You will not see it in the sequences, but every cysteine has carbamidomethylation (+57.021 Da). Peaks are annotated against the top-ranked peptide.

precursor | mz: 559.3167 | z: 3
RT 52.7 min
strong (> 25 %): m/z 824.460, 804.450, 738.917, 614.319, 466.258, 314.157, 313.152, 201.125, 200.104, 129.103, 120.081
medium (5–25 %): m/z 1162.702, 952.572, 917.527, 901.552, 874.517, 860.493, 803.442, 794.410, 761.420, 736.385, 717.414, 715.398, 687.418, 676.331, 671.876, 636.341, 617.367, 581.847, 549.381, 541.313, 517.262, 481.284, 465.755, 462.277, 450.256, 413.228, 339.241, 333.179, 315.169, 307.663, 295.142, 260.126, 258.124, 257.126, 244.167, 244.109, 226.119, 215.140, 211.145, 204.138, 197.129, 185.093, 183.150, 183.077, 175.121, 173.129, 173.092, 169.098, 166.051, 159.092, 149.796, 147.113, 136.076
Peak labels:
- y3, 333.179
- y5, 517.262
- y6, 614.319
- y6++, 307.663
- y8, 824.460
- y11, 1162.702
- y11++, 581.847
- y12++, 617.367
- y14++, 738.917
- b2, 200.104
- b3, 257.126
- y3-H2O, 315.169
- b2-NH3, 183.077
- b9-H2O++, 466.258
- int PLK, 339.241
- int PLKPL, 549.381
- Imm-W, 159.092
Call: AQGWAPLKPLPPSAKD
Match confidence: confident, 99%
PTMs: none; Precursor error: +11.3 ppm; From protein: Copine-1 (CPNE1, Q99829); Position in protein: 515-530; Species: Homo sapiens; Observed mass: 1674.928 Da; Peptide ends: one end was not made by the enzyme

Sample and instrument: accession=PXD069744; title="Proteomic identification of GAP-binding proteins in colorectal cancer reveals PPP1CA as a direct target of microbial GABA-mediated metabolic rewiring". The sample originates from Homo sapiens. Sample details: strain: RKO; material: cell lysate; health: colorectal cancer; treatment: vehicle (DMSO). The digest was prepared with trypsin. How were the spectra acquired? On Orbitrap Fusion Lumos, using HCD.